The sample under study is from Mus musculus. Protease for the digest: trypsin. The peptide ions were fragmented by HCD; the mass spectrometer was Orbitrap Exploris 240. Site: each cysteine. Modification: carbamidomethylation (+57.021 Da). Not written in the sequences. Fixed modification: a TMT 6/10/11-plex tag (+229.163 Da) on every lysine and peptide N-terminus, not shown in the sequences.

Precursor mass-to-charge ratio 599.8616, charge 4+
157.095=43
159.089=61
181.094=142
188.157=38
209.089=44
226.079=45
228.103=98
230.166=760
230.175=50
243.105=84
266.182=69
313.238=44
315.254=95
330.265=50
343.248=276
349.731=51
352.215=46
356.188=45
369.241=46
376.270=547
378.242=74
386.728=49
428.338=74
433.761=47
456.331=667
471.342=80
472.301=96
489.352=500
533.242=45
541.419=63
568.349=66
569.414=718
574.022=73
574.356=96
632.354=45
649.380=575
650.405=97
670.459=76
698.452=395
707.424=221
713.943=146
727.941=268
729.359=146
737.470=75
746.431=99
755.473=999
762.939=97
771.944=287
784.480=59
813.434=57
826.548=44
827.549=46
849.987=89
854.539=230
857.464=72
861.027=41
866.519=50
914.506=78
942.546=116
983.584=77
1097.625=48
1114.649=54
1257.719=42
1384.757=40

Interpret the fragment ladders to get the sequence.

For precursor m/z 599.8616 and charge 4+: neutral mass 2395.417 Da.

The y-ion series, read from the C-terminus, with a start of 19.018 (water plus a proton):
y1 376.270: +357.252 = K(+229.16)
y2 489.352: +113.082 = L/I
y3 649.380: +160.028 = C(+57.02)
y4 746.431: +97.051 = P
y6 942.546: +196.115 = possibly P + V
MH+ minus the last y ion: 1453.88 = an open gap

The b series is read from the N-terminus and starts from a proton (1.007):
b1 343.248: +342.241 = L/I with the terminal +229.16
b2 456.331: +113.083 = L/I
b3 569.414: +113.083 = L/I
b4 698.452: +129.038 = E
b5 755.473: +57.021 = G
b6 854.539: +99.066 = V
b7 983.584: +129.045 = E
b8 1097.625: +114.041 = N

b 1097.625 plus y 942.546 differs from the neutral mass plus two protons by 357.26 = K(+229.16)

These steps get as far as LLLEGVENK[196.115 Da]PCLK, leaving the gaps open. Leu and Ile weigh the same, so both are written L.

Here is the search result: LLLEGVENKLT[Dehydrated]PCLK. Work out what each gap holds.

The gap of 196.115 is LT[Dehydrated], calculated 196.121.
Calculated mass 2395.448 Da; observed 2395.417 Da.

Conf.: fairly confident, 90%
Fragment matches: 755.473 b5; 230.166 whole tag; 569.414 b3; 456.331 b2; 649.380 y3; 376.270 y1; 489.352 y2; 698.452 b4; 771.944 y9(2+); 343.248 b1; 727.941 b9(2+); 854.539 b6; 707.424 y8(2+); 181.094 int(T[Dehydrated]P); 942.546 y6; 746.431 y4; 650.405 y7(2+); 762.939 y9-H2O(2+); 472.301 int(NK); 315.254 a1; 849.987 y11(2+); 471.342 y2-H2O; 914.506 y12(2+); 983.584 b7; 670.459 a4; 737.470 b5-H2O; 428.338 a2; 541.419 a3; 784.480 b10(2+); 1097.625 b8; 827.549 a6 isotope; 632.354 y3-NH3; 826.548 a6; 157.095 int(GV)